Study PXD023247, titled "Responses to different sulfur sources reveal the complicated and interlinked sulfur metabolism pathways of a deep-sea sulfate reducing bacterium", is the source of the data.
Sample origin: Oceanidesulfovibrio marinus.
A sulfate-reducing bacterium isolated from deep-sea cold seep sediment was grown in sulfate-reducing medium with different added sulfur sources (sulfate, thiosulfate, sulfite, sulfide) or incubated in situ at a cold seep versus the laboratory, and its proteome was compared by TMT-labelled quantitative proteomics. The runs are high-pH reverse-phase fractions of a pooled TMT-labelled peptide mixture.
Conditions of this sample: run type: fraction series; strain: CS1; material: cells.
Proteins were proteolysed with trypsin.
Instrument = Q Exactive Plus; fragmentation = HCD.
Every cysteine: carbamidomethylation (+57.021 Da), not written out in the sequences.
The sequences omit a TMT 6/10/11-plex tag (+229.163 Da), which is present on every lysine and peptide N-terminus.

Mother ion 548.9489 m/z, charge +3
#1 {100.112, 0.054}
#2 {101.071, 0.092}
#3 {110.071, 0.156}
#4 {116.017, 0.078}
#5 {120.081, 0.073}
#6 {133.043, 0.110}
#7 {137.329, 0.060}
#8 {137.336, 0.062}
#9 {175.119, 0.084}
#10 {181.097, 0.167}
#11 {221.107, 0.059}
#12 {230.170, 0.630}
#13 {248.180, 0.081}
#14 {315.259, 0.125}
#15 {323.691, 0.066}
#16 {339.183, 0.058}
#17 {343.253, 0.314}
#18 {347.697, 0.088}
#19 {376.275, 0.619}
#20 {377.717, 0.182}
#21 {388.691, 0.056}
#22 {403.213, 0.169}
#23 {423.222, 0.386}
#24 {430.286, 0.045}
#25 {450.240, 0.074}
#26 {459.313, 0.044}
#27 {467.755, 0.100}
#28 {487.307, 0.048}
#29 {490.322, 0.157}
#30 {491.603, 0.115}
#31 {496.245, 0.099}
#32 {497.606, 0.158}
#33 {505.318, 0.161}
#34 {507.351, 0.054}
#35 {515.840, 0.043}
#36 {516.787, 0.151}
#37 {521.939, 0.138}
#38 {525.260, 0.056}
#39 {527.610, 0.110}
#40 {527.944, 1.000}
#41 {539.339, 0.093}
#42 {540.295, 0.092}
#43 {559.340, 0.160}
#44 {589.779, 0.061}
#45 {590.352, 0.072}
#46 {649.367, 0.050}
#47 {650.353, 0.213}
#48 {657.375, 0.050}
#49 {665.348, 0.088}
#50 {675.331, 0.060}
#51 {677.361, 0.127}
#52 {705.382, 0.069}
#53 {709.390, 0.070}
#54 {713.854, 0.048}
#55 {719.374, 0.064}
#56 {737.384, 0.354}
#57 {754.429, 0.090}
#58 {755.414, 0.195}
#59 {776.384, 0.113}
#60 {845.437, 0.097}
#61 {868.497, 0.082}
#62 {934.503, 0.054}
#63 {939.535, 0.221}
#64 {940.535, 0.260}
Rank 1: YFHQADM[Oxidation]MK
Certainty: 0.50
Competing matches: YFHQADMM[Oxidation]K - 0.45
Positional isomers that this scan does not fully resolve.
From protein: Small ribosomal subunit protein uS4 (rpsD, A0A6P1ZCP6) | Position in protein: 77-85 | Protein's organism: Oceanidesulfovibrio marinus
Peak assignments for the first candidate: [(101.071, "imm(Q)"), (110.071, "imm(H)"), (120.081, "imm(F)"), (230.170, "tag ion"), (339.183, "b3^2"), (376.275, "y1"), (403.213, "b4^2"), (496.245, "b6^2"), (527.610, "p-CH4SO^3"), (590.352, "y3-CH4SO"), (649.367, "a3"), (677.361, "b3"), (705.382, "y4-CH4SO")]